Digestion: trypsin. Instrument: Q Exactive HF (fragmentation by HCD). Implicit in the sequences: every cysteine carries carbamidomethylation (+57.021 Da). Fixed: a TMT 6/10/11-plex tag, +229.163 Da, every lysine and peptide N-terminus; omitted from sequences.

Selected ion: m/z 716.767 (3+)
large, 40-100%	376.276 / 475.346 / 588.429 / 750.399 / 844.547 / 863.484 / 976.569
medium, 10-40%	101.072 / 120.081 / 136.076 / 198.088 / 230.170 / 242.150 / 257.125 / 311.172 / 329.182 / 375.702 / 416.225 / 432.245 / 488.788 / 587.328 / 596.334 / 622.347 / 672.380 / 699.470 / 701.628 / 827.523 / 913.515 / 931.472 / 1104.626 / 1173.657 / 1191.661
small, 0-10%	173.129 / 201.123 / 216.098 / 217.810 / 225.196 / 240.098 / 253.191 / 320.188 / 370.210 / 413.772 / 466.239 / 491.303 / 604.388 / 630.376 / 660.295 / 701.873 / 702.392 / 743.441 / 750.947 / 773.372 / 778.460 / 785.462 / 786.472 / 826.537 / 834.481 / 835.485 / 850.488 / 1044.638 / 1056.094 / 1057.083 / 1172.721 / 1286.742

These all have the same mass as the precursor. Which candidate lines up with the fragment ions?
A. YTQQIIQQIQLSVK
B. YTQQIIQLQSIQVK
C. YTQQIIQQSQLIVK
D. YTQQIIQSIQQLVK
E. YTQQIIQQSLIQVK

Option D.

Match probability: 99%
Fragment annotation:
mz,ion
376.276,y1
475.346,y2
588.429,y3
844.547,y5
1172.721,y8
622.347,b3
750.399,b4
863.484,b5
976.569,b6
1104.626,b7
1191.661,b8
827.523,y5-NH3
1173.657,b8-H2O
1286.742,b9-H2O
835.485,a5
173.129,internal-SI-CO
198.088,internal-QS-H2O
201.123,internal-SI
216.098,internal-QS
242.150,internal-QI
257.125,internal-QQ
311.172,internal-IQS-H2O
329.182,internal-IQS
370.210,internal-QQI
101.072,imm(Q)
136.076,imm(Y)
230.170,tag ion